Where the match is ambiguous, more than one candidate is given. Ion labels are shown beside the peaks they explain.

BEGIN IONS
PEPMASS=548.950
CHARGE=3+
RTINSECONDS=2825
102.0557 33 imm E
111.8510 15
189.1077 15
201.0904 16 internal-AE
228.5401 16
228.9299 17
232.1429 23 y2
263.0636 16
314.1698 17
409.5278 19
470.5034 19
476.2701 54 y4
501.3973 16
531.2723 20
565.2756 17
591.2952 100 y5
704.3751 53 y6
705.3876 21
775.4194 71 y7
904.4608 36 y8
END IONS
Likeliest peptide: VAADAELAEALDMIGR (confidence 90%)
Intensity explained: 65% | Bond coverage: 6 of 15 | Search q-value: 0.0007 | Neutral mass: 1643.828 Da | Residues the ladder does not order: V1-A8, M13-I14, G15-R16

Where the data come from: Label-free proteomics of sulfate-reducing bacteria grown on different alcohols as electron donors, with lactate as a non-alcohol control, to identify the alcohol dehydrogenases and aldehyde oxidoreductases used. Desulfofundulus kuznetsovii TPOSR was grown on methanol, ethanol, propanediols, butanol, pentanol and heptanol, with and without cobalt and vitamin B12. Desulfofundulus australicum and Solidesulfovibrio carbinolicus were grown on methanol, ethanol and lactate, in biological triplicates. Sample conditions: material: cells; genotype: wild type; treatment: electron donor: methanol; dose: 20 mM; medium: sulfate basal medium with cobalt and vitamin B12; time: mid-exponential phase. The digesting enzyme was trypsin. Mass spectrometer Orbitrap Exploris 480, fragmentation HCD.